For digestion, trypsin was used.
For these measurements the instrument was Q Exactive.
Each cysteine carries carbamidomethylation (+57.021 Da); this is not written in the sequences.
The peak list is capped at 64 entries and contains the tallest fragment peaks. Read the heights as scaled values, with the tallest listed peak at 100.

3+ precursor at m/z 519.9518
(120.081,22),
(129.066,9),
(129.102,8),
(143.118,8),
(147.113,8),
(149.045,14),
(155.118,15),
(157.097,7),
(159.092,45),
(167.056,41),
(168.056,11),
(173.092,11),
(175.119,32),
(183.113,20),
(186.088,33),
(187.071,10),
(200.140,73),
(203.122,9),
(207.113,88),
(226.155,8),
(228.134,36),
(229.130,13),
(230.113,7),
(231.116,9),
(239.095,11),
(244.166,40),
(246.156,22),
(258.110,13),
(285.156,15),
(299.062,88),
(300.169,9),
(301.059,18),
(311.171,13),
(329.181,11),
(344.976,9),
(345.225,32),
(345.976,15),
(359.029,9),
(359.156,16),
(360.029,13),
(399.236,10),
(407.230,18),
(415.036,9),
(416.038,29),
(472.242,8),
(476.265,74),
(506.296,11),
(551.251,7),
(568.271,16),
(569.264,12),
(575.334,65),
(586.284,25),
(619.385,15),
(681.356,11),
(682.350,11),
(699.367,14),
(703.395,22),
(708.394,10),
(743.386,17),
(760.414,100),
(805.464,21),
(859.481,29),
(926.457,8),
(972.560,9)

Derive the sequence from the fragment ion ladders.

Neutral mass 1556.834 Da (precursor m/z 519.9518, 3+).

y ladder from the C-terminus, baseline water + proton = 19.018:
y1 175.119: +156.101 = R
y2 246.156: +71.037 = A
y3 345.225: +99.069 = V
y4 476.265: +131.040 = M
y5 575.334: +99.069 = V
y6 703.395: +128.061 = Q
y7 760.414: +57.019 = G
y8 859.481: +99.067 = V
y9 972.560: +113.079 = L/I
Final y -> MH+: 585.28 = a stretch that the mass alone does not identify

b fragments, read from the N-terminus, starting with one proton (1.007):
b2 228.134: +227.127 = maybe A + R, or L/I + N, or Q + V; order not shown
b3 329.181: +101.047 = T
b(n) 586.284: +257.103 = maybe A + W, or C(+57.02) + P, or E + Q; order not shown
b(n) 699.367: +113.083 = L/I

These steps get as far as [227.127 Da]T[257.103 Da]LVGQVMVAR, leaving the gaps open. Any L could be I.

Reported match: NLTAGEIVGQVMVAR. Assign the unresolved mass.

The gap of 227.127 is NL, calculated 227.127.
The gap of 257.103 is AGE, calculated 257.101.
Whole peptide: calculated 1556.834 Da, measured 1556.834.

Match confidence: confident
Annotated peaks: 760.414 -> y7, 476.265 -> y4, 200.140 -> a2, 575.334 -> y5, 228.134 -> b2, 186.088 -> int GQ, 345.225 -> y3, 175.119 -> y1, 859.481 -> y8, 586.284 -> b6, 246.156 -> y2, 703.395 -> y6, 743.386 -> y7-NH3, 359.156 -> int TAGE, 568.271 -> b6-H2O, 285.156 -> int VGQ, 699.367 -> b7, 311.171 -> b3-H2O, 229.130 -> y2-NH3, 258.110 -> int AGE, 681.356 -> b7-H2O, 173.092 -> int TA, 329.181 -> b3, 187.071 -> int GE, 203.122 -> int VM-CO, 129.066 -> int AG, 972.560 -> y9, 231.116 -> int VM, 129.102 -> int VG-CO, 230.113 -> int TAG, 157.097 -> int VG